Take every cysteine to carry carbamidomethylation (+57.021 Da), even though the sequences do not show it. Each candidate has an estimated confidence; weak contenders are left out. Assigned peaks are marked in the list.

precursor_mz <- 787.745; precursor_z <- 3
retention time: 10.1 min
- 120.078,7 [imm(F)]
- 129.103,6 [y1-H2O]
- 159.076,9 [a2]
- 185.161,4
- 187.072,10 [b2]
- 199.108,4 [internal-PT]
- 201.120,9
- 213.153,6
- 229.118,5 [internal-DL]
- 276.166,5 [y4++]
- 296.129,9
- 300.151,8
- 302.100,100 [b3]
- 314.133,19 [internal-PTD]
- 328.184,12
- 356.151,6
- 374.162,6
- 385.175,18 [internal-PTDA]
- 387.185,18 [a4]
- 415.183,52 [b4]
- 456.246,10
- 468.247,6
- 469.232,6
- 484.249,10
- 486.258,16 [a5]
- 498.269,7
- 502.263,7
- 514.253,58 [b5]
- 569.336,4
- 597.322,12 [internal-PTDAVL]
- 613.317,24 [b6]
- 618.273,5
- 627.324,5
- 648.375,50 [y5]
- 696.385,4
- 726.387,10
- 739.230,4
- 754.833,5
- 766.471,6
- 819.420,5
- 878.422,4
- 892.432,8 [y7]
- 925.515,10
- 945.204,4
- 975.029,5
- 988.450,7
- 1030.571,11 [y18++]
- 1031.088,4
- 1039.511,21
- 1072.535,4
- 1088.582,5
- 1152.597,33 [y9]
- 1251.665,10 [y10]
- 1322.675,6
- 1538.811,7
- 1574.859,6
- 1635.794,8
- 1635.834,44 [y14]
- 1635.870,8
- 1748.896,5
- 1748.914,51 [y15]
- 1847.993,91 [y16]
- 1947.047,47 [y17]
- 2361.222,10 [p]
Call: DADLVVLPTDAVLFEDPEFKK
Confidence: 0.99
Modifications: none; Formula: C109H169N23O35; Calculated mass: 2360.2151 Da; Explained intensity: 73%; Cleavages seen: 11 of 20; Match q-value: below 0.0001; Residues the ladder does not order: D1-A2, P8-A11, L13-F14, E15-D16, E18-K21

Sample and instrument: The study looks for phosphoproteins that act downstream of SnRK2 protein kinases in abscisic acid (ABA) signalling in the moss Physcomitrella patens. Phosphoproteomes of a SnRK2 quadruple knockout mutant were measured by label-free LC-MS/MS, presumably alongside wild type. Enzyme: trypsin. The experiment used TripleTOF 5600 as its mass spectrometer.